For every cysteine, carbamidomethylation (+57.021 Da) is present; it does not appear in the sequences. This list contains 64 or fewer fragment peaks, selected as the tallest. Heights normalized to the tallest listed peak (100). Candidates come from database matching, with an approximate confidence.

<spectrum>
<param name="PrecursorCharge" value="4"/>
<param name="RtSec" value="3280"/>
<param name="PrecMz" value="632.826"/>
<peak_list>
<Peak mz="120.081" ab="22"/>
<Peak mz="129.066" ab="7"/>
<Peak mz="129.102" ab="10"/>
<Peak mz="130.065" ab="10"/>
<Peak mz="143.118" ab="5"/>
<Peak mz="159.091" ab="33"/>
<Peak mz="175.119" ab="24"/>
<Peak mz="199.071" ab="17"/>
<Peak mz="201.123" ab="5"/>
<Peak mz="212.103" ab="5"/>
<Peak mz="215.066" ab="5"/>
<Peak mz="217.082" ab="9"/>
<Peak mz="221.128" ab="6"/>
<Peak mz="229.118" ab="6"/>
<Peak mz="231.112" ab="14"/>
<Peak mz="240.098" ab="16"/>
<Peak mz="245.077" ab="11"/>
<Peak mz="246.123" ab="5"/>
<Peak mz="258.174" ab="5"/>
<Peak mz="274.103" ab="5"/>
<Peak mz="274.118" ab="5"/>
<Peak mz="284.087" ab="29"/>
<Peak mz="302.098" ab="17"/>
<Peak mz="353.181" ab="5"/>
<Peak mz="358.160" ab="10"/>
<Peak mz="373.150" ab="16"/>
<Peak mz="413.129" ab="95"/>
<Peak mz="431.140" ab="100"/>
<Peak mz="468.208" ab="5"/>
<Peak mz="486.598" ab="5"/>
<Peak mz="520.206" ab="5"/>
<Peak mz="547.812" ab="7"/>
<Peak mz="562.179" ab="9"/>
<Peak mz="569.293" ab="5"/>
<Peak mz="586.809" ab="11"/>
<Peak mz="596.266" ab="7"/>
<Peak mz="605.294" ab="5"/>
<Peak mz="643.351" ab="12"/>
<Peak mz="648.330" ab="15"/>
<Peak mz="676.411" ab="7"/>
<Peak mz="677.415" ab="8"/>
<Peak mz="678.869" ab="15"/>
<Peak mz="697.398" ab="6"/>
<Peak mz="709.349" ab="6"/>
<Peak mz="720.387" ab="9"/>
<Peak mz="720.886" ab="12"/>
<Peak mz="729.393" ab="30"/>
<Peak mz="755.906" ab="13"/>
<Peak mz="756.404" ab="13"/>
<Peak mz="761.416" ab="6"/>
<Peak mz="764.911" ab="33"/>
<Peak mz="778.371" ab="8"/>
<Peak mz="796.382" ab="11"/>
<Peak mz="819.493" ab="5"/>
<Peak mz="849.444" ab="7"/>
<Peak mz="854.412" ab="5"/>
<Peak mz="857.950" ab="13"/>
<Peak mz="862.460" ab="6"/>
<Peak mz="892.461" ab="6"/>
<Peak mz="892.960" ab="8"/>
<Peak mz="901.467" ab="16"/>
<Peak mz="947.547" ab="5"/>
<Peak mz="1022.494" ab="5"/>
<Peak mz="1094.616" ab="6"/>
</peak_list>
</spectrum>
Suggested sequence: QQLDELSWATALAEGERDALRR
Conf.: 0.90
Mods: none
Chemical formula: C107H174N34O37
Intensity explained: 39%
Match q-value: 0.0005
Measured neutral mass: 2527.275 Da
Labelled peaks: y14(2+) at 764.911, W immonium at 159.091, y13(2+) at 729.393, y1 at 175.119, y16(2+) at 901.467, b2-NH3 at 240.098, y12(2+) at 678.869, y14-NH3(2+) at 756.404, y15(2+) at 857.950, y14-H2O(2+) at 755.906, y11(2+) at 643.351, y13-NH3(2+) at 720.886, b7-H2O at 796.382, y10(2+) at 586.809, int. LDE at 358.160, y13-H2O(2+) at 720.387, y16-NH3(2+) at 892.960, y15-NH3(2+) at 849.444, b5-H2O at 596.266, y16-H2O(2+) at 892.461, b6-H2O at 709.349, y13(3+) at 486.598, y4(2+) at 258.174, b4-NH3 at 468.208, b3-NH3 at 353.181

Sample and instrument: Sample organism: Homo sapiens. The sample: material: right atrium biopsy; clinical group: mitral valve regurgitation; fraction: 4. Peptides were generated by digestion with trypsin. Acquired on Q Exactive with HCD.